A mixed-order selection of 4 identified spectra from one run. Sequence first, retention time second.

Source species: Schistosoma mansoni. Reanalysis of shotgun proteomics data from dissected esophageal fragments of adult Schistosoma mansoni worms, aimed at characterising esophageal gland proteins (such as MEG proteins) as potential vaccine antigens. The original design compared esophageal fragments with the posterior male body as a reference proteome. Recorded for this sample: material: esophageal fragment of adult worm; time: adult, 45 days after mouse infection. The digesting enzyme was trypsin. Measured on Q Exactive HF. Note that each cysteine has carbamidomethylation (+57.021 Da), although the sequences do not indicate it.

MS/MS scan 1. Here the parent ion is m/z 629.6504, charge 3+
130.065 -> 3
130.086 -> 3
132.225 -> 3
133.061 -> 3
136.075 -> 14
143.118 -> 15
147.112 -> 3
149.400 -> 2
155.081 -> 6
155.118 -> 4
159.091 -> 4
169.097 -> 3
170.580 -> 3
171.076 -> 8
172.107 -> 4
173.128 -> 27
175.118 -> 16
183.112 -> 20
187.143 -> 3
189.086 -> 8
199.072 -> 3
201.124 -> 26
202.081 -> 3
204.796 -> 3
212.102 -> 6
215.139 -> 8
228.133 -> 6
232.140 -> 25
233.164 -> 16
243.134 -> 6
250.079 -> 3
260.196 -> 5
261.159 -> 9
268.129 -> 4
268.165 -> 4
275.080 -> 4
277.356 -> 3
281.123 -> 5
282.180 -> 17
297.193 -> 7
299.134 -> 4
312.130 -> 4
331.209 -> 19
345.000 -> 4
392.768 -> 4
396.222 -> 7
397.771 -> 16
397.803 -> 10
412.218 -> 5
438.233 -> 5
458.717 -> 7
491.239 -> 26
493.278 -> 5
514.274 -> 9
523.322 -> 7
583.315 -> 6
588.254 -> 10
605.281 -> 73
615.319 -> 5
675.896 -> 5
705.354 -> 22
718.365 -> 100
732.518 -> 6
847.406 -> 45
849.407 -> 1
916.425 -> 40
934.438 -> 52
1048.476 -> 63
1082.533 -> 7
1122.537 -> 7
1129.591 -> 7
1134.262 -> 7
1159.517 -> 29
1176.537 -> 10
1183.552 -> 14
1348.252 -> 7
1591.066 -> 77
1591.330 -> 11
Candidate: VTVSGPGLQNSELNCVGR
Probability correct: 0.99
Ions assigned: 175.118 = y1, 232.140 = y2, 331.209 = y3, 491.239 = y4, 605.281 = y5, 718.365 = y6, 847.406 = y7, 934.438 = y8, 1048.476 = y9, 1176.537 = y10, 201.124 = b2, 588.254 = y5-NH3, 916.425 = y8-H2O, 458.717 = y8-H2O^2, 1159.517 = y10-NH3, 183.112 = b2-H2O, 282.180 = b3-H2O, 173.128 = a2, 155.081 = internal GP, 202.081 = internal NS, 212.102 = internal GPG, 215.139 = internal EL-CO, 228.133 = internal LN, 243.134 = internal EL, 268.165 = internal PGL, 275.080 = internal NC, 299.134 = internal SGPG, 396.222 = internal PGLQ
Recorded at 46.9 min

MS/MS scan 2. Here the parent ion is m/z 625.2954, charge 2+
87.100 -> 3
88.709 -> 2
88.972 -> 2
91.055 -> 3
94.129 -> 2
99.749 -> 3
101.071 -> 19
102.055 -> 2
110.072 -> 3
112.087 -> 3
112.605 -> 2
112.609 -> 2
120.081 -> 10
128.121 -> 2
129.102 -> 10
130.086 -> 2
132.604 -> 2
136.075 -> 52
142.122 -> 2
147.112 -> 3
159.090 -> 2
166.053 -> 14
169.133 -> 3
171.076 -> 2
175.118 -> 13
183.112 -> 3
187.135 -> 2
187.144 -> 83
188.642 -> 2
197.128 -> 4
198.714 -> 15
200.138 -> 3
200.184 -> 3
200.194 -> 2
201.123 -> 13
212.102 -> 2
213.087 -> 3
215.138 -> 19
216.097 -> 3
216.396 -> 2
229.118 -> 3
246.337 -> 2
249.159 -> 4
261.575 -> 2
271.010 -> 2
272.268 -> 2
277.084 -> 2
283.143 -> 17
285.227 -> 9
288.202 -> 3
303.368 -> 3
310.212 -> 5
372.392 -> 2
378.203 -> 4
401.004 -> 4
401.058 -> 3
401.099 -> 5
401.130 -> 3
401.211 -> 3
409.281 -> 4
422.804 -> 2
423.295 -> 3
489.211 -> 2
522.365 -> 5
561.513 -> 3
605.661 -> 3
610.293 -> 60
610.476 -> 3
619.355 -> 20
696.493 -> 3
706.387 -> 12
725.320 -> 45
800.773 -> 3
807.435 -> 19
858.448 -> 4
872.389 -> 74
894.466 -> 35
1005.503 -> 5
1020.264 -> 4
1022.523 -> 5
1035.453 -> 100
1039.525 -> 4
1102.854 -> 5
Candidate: TLYFDSSFNR
Probability correct: 0.99
Ions assigned: 175.118 = y1, 610.293 = y5, 725.320 = y6, 872.389 = y7, 1035.453 = y8, 215.138 = b2, 378.203 = b3, 197.128 = b2-H2O, 187.144 = a2, 112.087 = imm(R-NH3), 120.081 = imm(F), 136.075 = imm(Y)
Recorded at 52.7 min

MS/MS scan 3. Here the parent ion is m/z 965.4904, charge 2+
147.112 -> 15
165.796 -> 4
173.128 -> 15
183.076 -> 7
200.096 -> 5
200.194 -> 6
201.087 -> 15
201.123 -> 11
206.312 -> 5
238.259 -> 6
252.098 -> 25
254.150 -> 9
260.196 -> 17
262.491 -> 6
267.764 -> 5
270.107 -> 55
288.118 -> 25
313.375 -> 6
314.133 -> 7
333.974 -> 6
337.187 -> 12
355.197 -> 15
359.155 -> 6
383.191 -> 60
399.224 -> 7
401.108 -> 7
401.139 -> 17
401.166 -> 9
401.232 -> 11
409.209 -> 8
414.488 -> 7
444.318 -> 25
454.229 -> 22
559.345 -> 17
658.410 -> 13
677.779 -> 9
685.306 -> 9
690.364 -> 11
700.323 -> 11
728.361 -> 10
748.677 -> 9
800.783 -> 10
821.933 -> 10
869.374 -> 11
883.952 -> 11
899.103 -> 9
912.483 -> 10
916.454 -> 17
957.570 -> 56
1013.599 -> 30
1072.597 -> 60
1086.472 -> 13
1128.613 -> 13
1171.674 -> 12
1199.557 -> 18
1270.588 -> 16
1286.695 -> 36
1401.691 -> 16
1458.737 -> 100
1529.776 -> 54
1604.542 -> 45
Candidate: EASLAGDDVDGNKVDALIK
Probability correct: 0.99
Ions assigned: 147.112 = y1, 260.196 = y2, 444.318 = y4, 559.345 = y5, 658.410 = y6, 957.570 = y9, 1072.597 = y10, 1171.674 = y11, 1286.695 = y12, 1458.737 = y14, 1529.776 = y15, 821.933 = y16^2, 201.087 = b2, 288.118 = b3, 183.076 = b2-H2O, 270.107 = b3-H2O, 383.191 = b4-H2O, 454.229 = b5-H2O, 173.128 = internal SL-CO, 201.123 = internal SL, 399.224 = internal VDAL
Recorded at 49.2 min

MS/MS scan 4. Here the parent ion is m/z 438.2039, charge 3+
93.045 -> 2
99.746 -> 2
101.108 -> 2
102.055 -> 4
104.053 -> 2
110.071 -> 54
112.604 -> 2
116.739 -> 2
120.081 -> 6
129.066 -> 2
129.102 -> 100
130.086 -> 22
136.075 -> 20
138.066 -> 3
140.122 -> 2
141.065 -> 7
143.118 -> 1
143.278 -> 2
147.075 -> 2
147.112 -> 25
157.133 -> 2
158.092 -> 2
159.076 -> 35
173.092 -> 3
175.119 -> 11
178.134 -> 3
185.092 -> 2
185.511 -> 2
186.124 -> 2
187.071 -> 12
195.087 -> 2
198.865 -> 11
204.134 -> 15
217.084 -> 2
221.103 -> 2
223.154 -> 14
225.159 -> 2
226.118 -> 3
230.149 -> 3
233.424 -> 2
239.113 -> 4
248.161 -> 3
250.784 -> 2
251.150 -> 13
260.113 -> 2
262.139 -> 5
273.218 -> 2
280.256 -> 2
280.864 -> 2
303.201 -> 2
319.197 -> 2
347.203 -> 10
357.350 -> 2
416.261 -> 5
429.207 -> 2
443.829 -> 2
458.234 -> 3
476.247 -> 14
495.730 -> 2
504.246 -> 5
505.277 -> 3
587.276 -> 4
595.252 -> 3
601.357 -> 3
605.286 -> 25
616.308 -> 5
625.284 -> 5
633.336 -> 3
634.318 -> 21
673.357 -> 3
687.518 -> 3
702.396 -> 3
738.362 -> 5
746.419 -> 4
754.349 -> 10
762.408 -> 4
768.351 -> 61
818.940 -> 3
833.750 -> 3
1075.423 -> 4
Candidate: DAETKYEEATR
Probability correct: 0.99
Ions assigned: 175.119 = y1, 347.203 = y3, 476.247 = y4, 605.286 = y5, 768.351 = y6, 187.071 = b2, 158.092 = y1-NH3, 458.234 = y4-H2O, 587.276 = y5-H2O, 159.076 = a2, 101.108 = imm(K), 102.055 = imm(E), 136.075 = imm(Y)
Recorded at 24.0 min